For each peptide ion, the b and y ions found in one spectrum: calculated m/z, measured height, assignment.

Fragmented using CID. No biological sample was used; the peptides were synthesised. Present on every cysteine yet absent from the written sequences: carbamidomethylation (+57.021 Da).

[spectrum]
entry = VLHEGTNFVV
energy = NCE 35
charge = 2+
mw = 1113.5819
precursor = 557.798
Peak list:
499.259 100 b9²⁺
898.442 24 b8
449.725 23 b8²⁺
997.510 10 b9
217.155 5 y2
350.219 3 b3
213.160 3 b2
751.373 2 b7
637.330 2 b6
479.261 1 b4
536.283 1 b5
364.223 1 y3
765.378 1 y7
451.722 1 y8²⁺
478.266 1 y4
902.437 1 y8
636.335 1 y6
579.314 1 y5
319.169 1 b6²⁺
376.190 1 b7²⁺
1015.521 1 y9

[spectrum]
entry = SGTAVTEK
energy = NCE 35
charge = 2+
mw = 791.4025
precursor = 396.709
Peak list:
547.309 100 y5
648.356 95 y6
476.271 74 y4
377.203 61 y3
324.682 58 y6²⁺
246.108 45 b3
145.061 31 b2
416.214 29 b5
147.113 22 y1
646.304 21 b7
317.146 20 b4
705.378 9 y7
276.155 7 y2
353.193 6 y7²⁺
517.262 4 b6
274.158 2 y5²⁺

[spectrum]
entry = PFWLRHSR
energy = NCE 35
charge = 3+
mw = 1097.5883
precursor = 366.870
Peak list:
427.741 100 y6²⁺
501.275 55 y7²⁺
334.701 9 y5²⁺
245.128 7 b2
350.700 6 b5²⁺
462.746 3 b7²⁺
399.210 3 y3
419.230 3 b6²⁺
175.119 2 y1
278.159 2 y4²⁺
262.151 2 y2
200.109 1 y3²⁺
431.208 1 b3
555.311 1 y4
544.292 1 b4
837.452 1 b6
668.395 1 y5